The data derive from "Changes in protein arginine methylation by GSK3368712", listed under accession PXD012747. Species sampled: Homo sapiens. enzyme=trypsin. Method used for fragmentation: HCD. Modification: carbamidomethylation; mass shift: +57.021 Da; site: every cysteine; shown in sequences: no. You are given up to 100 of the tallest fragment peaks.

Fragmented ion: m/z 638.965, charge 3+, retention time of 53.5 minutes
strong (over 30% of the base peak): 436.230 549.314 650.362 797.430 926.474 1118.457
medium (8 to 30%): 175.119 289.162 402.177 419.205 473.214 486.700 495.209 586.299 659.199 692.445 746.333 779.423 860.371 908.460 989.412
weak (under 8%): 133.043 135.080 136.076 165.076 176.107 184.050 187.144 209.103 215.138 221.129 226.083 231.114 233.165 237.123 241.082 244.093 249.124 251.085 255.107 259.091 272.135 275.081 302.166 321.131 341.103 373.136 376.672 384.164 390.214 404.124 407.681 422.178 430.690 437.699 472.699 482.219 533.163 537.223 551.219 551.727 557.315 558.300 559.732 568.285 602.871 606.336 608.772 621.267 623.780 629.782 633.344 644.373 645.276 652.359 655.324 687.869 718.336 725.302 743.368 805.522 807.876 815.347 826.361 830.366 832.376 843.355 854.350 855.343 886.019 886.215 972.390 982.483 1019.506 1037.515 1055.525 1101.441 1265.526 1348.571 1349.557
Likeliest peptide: TYHALCNEEFTIFNR
Estimated confidence: 99%
Alternatives: nothing close
Modifications: only the fixed ones
Molecular formula: C85H123N23O26S
Calculated mass: 1913.8730 Da
Share of listed intensity explained: 82%
Bonds covered: 12 of 14
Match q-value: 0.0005
From protein: Cohesin subunit SA-2 (STAG2, Q8N3U4)
Location: 635-649
Organism: Homo sapiens
Measured neutral mass: 1913.873 Da
Annotation: 650.362 (y5); 797.430 (y6); 436.230 (y3); 549.314 (y4); 926.474 (y7); 1118.457 (b9); 989.412 (b8); 473.214 (b4); 586.299 (b5); 402.177 (b3); 860.371 (b7); 746.333 (b6); 175.119 (y1); 908.460 (y7-H2O); 289.162 (y2); 779.423 (y6-H2O); 495.209 (b8++); 419.205 (y3-NH3); 486.700 (b8-NH3++); 272.135 (y2-NH3); 1348.571 (b11-H2O); 1055.525 (y8); 187.144 (int TI-CO); 1101.441 (b9-NH3); 133.043 (Imm-C(cam)); 249.124 (int FT); 244.093 (int NE); 241.082 (int EE-H2O); 221.129 (int FT-CO); 430.690 (b7++); 422.178 (b7-NH3++); 972.390 (b8-NH3); 558.300 (a5); 390.214 (y6-H2O++); 559.732 (b9++); 1265.526 (b10); 209.103 (int HA); 551.219 (b9-NH3++); 231.114 (int FT-H2O); 275.081 (int CN); 136.076 (Imm-Y); 237.123 (a2); 384.164 (b3-H2O); 1349.557 (b11-NH3); 718.336 (a6); 482.219 (int HALC); 533.163 (int CNEE); 373.136 (int NEE); 832.376 (a7); 226.083 (int NE-H2O); 259.091 (int EE); 568.285 (b5-H2O); 404.124 (int CNE); 215.138 (int TI)